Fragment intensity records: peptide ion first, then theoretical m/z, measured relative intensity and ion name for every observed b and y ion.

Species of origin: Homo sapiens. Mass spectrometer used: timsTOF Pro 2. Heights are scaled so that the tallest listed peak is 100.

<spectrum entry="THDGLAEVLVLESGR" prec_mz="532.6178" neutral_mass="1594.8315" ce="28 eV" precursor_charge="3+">
<mz>281.153 319.172 354.141 387.229 412.201 448.215 468.743 524.246 561.299 595.283 660.367 724.326 773.452 823.394 872.520 936.479 1001.563 1035.547</mz>
<intensity>55 28 33 100 60 60 45 41 87 57 71 79 35 58 49 90 31 15</intensity>
<ion>"y5++" "y3+" "b3+" "y7++" "b8++" "y4+" "b9++" "b5+" "y5+" "b6+" "y6+" "b7+" "y7+" "b8+" "y8+" "b9+" "y9+" "b10+"</ion>
</spectrum>

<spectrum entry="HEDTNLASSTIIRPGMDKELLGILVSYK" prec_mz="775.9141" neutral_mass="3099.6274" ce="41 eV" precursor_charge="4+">
<mz>310.176 355.659 382.136 397.208 434.693 483.183 496.277 585.275 597.226 609.361 631.890 710.310 719.868 722.445 779.466 781.348 796.905 862.425 868.380 892.550 910.011 955.412 966.553 983.986 1005.634 1073.619 1117.135 1160.651 1196.169 1246.644 1282.627 1438.729</mz>
<intensity>73 91 34 51 99 32 63 40 84 38 51 52 58 35 66 42 56 62 29 30 39 39 24 45 38 48 40 49 100 6 36 21</intensity>
<ion>"y2+" "b6++" "b3+" "y3+" "b8++" "b4+" "y4+" "b11++" "b5+" "y5+" "y11++" "b6+" "b13++" "y6+" "y7+" "b7+" "b15++" "b16++" "b8+" "y8+" "y16++" "b9+" "y17++" "b18++" "y9+" "y19++" "y20++" "y21++" "y22++" "b23++" "b12+" "b13+"</ion>
</spectrum>

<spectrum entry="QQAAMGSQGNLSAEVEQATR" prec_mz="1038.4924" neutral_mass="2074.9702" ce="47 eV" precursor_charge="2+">
<mz>347.204 475.262 530.239 587.261 604.305 674.293 703.373 802.351 832.416 859.373 903.453 973.416 990.485 1086.500 1103.569 1217.612 1244.569 1274.634 1402.692 1472.680 1489.724 1546.746 1601.722</mz>
<intensity>67 100 75 84 75 52 68 86 46 54 48 21 52 9 8 17 58 38 23 48 8 20 40</intensity>
<ion>"y3+" "y4+" "b5+" "b6+" "y5+" "b7+" "y6+" "b8+" "y7+" "b9+" "y8+" "b10+" "y9+" "b11+" "y10+" "y11+" "b13+" "y12+" "y13+" "b15+" "y14+" "y15+" "b16+"</ion>
</spectrum>

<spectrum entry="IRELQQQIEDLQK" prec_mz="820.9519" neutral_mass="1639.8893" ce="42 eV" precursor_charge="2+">
<mz>275.171 388.255 503.282 512.319 632.325 640.378 745.409 768.436 873.468 896.495 1001.526 1009.579 1129.585 1138.621 1253.648 1366.733</mz>
<intensity>24 86 55 51 67 36 34 86 74 100 72 11 32 36 46 29</intensity>
<ion>"y2+" "y3+" "y4+" "b4+" "y5+" "b5+" "y6+" "b6+" "y7+" "b7+" "y8+" "b8+" "y9+" "b9+" "b10+" "b11+"</ion>
</spectrum>

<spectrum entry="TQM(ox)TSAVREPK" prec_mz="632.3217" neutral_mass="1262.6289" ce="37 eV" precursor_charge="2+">
<mz>628.378 699.415 786.447 887.495 1020.478 1034.530</mz>
<intensity>95 53 61 69 75 100</intensity>
<ion>"y5+" "y6+" "y7+" "y8+" "b9+" "y9+"</ion>
</spectrum>

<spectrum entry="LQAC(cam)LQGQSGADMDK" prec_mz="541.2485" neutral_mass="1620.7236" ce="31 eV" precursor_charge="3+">
<mz>242.150 313.187 393.180 508.207 690.798 754.827</mz>
<intensity>97 100 60 76 78 75</intensity>
<ion>"b2+" "b3+" "y3+" "y4+" "y13++" "y14++"</ion>
</spectrum>

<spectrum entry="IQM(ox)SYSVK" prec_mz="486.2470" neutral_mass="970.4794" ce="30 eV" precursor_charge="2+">
<mz>246.181 333.213 496.277 583.309 726.313 730.344 825.381 858.403</mz>
<intensity>51 92 19 26 68 45 65 100</intensity>
<ion>"y2+" "y3+" "y4+" "y5+" "b6+" "y6+" "b7+" "y7+"</ion>
</spectrum>

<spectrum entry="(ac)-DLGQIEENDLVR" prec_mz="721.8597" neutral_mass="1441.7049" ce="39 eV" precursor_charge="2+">
<mz>456.209 569.293 616.341 698.336 745.384 827.378 874.427 941.421 987.511</mz>
<intensity>15 51 99 67 39 100 37 51 18</intensity>
<ion>"b4+" "b5+" "y5+" "b6+" "y6+" "b7+" "y7+" "b8+" "y8+"</ion>
</spectrum>

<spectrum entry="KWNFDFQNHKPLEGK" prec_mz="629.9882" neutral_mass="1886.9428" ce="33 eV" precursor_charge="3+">
<mz>404.737 446.261 543.314 599.322 671.409 673.325 721.852 730.370 787.392 838.388 842.915 880.431 966.447 1080.490</mz>
<intensity>100 39 94 79 37 58 45 43 90 72 51 72 41 51</intensity>
<ion>"y7++" "y4+" "y5+" "y10++" "y6+" "b10++" "b11++" "y12++" "y13++" "b6+" "b13++" "y14++" "b7+" "b8+"</ion>
</spectrum>

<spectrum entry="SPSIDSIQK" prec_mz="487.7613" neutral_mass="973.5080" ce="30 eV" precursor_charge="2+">
<mz>475.287 500.235 590.314 703.398 790.430 828.410 887.483</mz>
<intensity>39 28 62 100 78 87 57</intensity>
<ion>"y4+" "b5+" "y5+" "y6+" "y7+" "b8+" "y8+"</ion>
</spectrum>

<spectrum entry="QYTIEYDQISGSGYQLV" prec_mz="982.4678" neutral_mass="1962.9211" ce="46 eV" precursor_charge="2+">
<mz>810.399 913.394 923.483 1041.452 1154.536 1605.707</mz>
<intensity>100 19 63 17 98 93</intensity>
<ion>"y8+" "b7+" "y9+" "b8+" "b9+" "b14+"</ion>
</spectrum>

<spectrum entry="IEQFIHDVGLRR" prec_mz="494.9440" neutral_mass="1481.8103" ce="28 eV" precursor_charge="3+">
<mz>243.134 300.701 331.220 371.193 426.744 483.286 501.326 556.820 600.394 620.849 685.370 715.421 852.480 883.431 965.564</mz>
<intensity>36 23 11 10 29 25 9 49 17 100 60 18 11 14 20</intensity>
<ion>"b2+" "y5++" "y2+" "b3+" "y7++" "y8++" "y4+" "y9++" "y5+" "y10++" "y11++" "y6+" "y7+" "b7+" "y8+"</ion>
</spectrum>